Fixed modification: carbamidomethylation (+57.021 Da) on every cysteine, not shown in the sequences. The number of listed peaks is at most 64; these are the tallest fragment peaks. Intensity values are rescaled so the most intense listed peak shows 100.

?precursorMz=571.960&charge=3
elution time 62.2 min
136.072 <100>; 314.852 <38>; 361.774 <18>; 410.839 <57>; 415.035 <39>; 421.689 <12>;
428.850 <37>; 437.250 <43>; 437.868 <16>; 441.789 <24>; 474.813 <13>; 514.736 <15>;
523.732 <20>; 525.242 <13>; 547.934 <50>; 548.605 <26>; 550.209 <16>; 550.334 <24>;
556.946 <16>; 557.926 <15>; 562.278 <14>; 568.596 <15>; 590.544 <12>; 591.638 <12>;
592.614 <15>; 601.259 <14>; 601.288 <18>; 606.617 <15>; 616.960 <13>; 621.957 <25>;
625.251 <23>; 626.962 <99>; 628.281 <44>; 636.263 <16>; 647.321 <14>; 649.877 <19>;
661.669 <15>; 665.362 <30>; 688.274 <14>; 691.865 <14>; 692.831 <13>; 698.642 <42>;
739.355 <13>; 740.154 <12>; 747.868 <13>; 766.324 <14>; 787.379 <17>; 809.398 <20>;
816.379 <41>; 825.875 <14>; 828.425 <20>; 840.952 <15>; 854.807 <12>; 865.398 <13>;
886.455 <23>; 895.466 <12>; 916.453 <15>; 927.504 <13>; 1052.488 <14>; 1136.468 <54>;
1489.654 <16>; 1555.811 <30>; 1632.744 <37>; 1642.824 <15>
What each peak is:
* 437.250 = y3
* 550.334 = y4
* 665.362 = y5
* 828.425 = y6
* 927.504 = y7
* 1555.811 = y12
* 1642.824 = y13
* 787.379 = b7
* 886.455 = b8
Matches: {"ASEELKEVYDIVYR": "highly likely"}
Chemical formula: C77H120N18O26; Monoisotopic mass: 1712.8621 Da; Matched intensity: 14%; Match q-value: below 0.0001; Protein match: Xaa-Pro aminopeptidase (CSP5_0737, A0A1N5TYF6); Precursor neutral mass: 1712.858 Da

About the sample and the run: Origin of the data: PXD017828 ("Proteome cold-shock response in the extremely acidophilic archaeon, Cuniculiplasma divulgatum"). Sample from Cuniculiplasma divulgatum. The sample: strain: S5 (JCM 30642T); material: cells; medium: modified DSMZ medium 88. Proteins were proteolysed with trypsin.